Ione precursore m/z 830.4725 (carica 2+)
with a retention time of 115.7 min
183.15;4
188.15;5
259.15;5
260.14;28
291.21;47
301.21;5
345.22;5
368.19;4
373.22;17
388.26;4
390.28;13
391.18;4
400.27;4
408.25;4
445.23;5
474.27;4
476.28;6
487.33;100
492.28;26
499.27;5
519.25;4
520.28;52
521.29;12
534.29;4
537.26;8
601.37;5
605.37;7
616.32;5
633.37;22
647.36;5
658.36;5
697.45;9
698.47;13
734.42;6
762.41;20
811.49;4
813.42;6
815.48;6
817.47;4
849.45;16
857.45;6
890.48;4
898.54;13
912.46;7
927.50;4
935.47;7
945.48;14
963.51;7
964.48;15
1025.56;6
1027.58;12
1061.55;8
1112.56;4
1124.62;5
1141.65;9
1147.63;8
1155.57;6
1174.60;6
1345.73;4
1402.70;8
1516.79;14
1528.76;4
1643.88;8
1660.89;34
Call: (+144.10)-DLFLESNPIPVK(+144.10), 0.99
PTMs: an iTRAQ 4-plex tag on the N-terminus and an iTRAQ 4-plex tag on K12
Chemical formula: C72[13C]6H126N16[15N]2O21
Monoisotopic mass: 1658.9487 Da
Mass error: -11.0 ppm
Bond coverage: 10 of 11
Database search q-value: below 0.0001
Source protein: 4-hydroxy-tetrahydrodipicolinate synthase (dapA, B5ELM5)
Protein's organism: Acidithiobacillus ferrooxidans
Stretches of unproven order: P8-I9
Assignments: 260.14 b1; 291.21 y1; 345.22 a2; 373.22 b2; 390.28 y2; 487.33 y3; 492.28 a3; 520.28 b3; 633.37 b4; 762.41 b5; 849.45 b6; 898.54 y7; 945.48 b7-H2O; 963.51 b7; 1027.58 y8

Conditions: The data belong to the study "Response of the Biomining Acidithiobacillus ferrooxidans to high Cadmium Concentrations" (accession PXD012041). The sample under study is from Acidithiobacillus ferrooxidans ATCC 53993. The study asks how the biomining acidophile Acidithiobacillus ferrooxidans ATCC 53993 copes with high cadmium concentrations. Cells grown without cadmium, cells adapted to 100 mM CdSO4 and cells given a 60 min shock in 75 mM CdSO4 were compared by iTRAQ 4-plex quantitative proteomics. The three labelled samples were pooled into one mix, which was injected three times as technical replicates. Recorded for this sample: strain: ATCC 53993; material: cells; itraq mix: control (114), adapted to 100 mM CdSO4 (115), 60 min shock in 75 mM CdSO4 (116). Digested with trypsin. The mass spectrometer was TripleTOF 5600.